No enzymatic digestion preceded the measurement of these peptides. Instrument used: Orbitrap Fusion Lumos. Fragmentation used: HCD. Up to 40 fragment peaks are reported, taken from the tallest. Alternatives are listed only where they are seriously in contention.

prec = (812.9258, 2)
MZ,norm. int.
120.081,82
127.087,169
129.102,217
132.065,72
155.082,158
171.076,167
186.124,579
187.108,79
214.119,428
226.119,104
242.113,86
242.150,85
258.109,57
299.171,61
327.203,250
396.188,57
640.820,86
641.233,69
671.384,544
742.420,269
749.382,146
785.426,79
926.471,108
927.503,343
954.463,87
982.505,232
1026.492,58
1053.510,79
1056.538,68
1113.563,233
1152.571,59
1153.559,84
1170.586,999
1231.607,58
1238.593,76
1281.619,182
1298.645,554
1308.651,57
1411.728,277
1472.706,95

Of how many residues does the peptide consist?
Number of residues: 16.

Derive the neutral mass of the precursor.
Subtract 1.00728 from the m/z and multiply the result by 2: 1623.837 Da.

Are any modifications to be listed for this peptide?
Modifications to report: none.

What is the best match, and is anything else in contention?
NVLQGGEGQAPTRQAV
Conf.: almost certain, 99%

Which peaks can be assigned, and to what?
186.124 (a2), 214.119 (b2), 242.150 (internal LQ), 299.171 (y3-H2O), 327.203 (b3), 640.820 (y13-H2O²⁺), 671.384 (y6), 742.420 (y7), 926.471 (a10), 927.503 (y9), 954.463 (b10), 1056.538 (y10), 1113.563 (y11), 1152.571 (b12), 1153.559 (y12-NH3), 1170.586 (y12), 1281.619 (y13-NH3), 1298.645 (y13), 1411.728 (y14)

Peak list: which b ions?
b2, b3, b10 and b12.

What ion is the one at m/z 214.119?
The signal at m/z 214.119 corresponds to b2, namely the first 2 residues (NV), charge 1+.

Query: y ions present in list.
y6, y7, y9, y10, y11, y12, y13 and y14.

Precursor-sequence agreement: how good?
The error is +2.6 ppm relative to the theoretical m/z of 812.9237.